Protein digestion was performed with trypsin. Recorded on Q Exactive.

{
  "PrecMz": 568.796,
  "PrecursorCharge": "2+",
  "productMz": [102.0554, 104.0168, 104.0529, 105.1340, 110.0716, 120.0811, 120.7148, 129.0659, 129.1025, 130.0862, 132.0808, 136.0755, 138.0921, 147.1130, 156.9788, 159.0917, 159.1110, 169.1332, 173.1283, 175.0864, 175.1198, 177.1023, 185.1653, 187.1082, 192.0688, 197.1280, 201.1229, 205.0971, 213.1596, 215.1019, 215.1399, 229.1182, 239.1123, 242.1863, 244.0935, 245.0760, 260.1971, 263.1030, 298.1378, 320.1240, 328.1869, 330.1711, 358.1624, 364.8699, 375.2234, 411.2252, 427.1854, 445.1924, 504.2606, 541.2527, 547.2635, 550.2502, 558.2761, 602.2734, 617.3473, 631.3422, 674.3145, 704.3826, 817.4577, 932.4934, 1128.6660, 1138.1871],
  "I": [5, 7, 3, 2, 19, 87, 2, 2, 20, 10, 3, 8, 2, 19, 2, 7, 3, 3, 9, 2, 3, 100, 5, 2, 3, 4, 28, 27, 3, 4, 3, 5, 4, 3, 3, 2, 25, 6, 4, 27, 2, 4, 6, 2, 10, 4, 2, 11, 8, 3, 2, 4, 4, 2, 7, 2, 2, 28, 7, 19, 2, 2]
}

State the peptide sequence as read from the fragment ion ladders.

Precursor m/z 568.796 at 2+ works out to 1135.577 Da neutral mass.

The y-ion series, read from the C-terminus, with a start of 19.018 (water plus a proton):
y1 147.1130: +128.0952 = K
y2 260.1971: +113.0841 = L/I
y3 375.2234: +115.0263 = D
y5 617.3473: +242.1239 = tentatively E + L/I, or K + N, order unknown
y6 704.3826: +87.0353 = S
y8 932.4934: +228.1108 = tentatively D + L/I, or E + V, or M + P, order unknown
From: last y ion; to: whole peptide (MH+); difference: 204.09 = tentatively F + G, order unknown

Reading from the N-terminal end, the b series starts at a proton (1.007):
b2 205.0971: +204.0898 = tentatively F + G, order unknown
b3 320.1240: +115.0269 = D

From b 320.1240, y 704.3826 and the neutral mass: 113.09 = L/I

Partial sequence: [204.0898 Da]DLS[242.1239 Da]DLK. Any L could be I.

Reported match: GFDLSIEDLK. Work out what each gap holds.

The gap of 204.0898 is GF, calculated 204.090.
The gap of 242.1239 is IE, calculated 242.127.
Peptide mass: 1135.576 Da (calculated).

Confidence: 99%
Peak assignments:
147.1130,y1
260.1971,y2
375.2234,y3
617.3473,y5
704.3826,y6
932.4934,y8
205.0971,b2
320.1240,b3
129.1025,y1-H2O
130.0862,y1-NH3
242.1863,y2-H2O
177.1023,a2
173.1283,int(LS-CO)
201.1229,int(LS)
229.1182,int(DL)
245.0760,int(ED)
263.1030,int(FD)
358.1624,int(IED)
445.1924,int(SIED)
102.0554,immonium E
120.0811,immonium F